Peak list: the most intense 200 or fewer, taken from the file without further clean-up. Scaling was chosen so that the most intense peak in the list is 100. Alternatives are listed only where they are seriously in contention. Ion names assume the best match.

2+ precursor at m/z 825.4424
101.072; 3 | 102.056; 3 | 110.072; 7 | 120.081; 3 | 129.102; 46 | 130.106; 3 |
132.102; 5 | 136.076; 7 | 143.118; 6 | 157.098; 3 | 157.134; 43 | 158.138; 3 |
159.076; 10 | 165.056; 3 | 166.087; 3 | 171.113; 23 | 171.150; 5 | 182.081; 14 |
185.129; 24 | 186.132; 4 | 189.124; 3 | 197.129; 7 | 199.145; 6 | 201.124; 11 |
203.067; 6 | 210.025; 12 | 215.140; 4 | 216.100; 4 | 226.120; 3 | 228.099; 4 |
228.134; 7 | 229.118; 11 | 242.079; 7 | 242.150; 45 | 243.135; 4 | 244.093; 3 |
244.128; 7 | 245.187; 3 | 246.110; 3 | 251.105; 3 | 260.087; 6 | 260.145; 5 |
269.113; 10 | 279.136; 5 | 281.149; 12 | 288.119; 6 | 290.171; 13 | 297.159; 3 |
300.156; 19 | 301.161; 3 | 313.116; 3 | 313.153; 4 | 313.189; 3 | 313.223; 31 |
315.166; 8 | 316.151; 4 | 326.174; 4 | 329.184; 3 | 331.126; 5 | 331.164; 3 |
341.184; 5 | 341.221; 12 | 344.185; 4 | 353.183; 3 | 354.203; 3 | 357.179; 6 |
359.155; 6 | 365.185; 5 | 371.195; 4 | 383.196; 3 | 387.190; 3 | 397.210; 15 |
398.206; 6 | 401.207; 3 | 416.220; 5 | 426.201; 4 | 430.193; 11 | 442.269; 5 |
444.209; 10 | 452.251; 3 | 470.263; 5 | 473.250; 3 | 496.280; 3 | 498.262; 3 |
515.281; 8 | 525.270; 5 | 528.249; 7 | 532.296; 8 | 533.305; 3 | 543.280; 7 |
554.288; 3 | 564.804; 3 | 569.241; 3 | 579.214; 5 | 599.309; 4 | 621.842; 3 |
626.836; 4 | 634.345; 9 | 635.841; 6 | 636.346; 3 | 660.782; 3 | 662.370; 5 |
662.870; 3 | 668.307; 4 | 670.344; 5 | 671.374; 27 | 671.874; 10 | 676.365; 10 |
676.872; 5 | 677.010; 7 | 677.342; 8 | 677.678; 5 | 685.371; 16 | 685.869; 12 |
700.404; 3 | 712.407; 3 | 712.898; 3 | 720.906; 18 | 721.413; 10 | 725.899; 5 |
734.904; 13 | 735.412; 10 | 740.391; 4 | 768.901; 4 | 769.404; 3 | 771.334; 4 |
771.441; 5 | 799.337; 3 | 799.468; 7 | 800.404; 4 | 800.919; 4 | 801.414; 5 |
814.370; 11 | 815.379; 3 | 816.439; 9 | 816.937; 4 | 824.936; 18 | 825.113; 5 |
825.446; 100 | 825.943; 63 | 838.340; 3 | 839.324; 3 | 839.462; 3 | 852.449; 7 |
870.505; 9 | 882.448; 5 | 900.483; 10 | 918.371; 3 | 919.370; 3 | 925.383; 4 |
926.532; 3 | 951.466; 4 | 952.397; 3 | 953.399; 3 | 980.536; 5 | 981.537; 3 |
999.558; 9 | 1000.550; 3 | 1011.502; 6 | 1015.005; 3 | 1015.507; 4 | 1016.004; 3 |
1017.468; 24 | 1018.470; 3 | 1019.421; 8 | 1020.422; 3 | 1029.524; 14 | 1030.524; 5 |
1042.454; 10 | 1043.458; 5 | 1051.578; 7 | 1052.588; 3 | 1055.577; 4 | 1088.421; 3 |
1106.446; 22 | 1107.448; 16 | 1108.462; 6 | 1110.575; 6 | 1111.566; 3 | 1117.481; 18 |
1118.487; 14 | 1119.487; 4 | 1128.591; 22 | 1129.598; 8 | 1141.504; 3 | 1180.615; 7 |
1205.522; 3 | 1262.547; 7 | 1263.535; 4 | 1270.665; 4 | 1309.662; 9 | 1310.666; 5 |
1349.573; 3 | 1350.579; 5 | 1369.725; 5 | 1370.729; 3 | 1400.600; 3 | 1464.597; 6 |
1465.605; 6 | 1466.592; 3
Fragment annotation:
102.056  imm(E)
136.076  imm(Y)
143.118  a2+
171.113  b2+
182.081  y1+
216.100  internal GGT
228.134  internal GAV
242.150  b3+
244.093  internal EGG
281.149  y2+
300.156  internal AVE
301.161  internal AVE isotope
313.223  a4+
315.166  internal KEG
329.184  internal EAK
341.221  b4+
357.179  internal GAVE
442.269  a5+
452.251  b5-H2O+
470.263  b5+
599.309  b6+
626.836  b13-H2O++
635.841  b13++
636.346  b13++ isotope
670.344  b7+
676.365  b14-H2O++
676.872  b14-H2O++ isotope
685.371  b14++
685.869  b14++ isotope
725.899  b15-H2O++
734.904  b15++
735.412  b15++ isotope
740.391  y14++
768.901  y15++
769.404  y15++ isotope
816.439  precursor-H2O++
816.937  precursor-H2O++ isotope
825.446  precursor++
825.943  precursor++ isotope
852.449  y8+
926.532  b9+
980.536  y9+
981.537  y9+ isotope
1051.578  y10+
1052.588  y10+ isotope
1055.577  b10+
1180.615  y11+
1270.665  b13+
1309.662  y12+
1310.666  y12+ isotope
1369.725  b14+
1370.729  b14+ isotope
ID: LGAVEEAKKEGGTVVY - high, 99%
PTMs: none | Elemental formula: C73H120N18O25 | Calculated mass: 1648.8672 Da | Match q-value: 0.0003 | Source protein: Alpha-aminoadipic semialdehyde dehydrogenase (ALDH7A1, P49419) | Location: 382-397 | Order not fixed by the main ion series: G11-T13

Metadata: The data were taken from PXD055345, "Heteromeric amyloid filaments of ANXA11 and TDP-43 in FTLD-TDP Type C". The analysed material came from Homo sapiens. Sample details: material: prefrontal cortex, sarkosyl-insoluble filament extract; clinical group: FTLD-TDP type C; extract: sarkosyl-insoluble, chymotrypsin digest; fraction: 1. The protease used was chymotrypsin. The spectra come from Q Exactive Plus, and fragmentation was by HCD.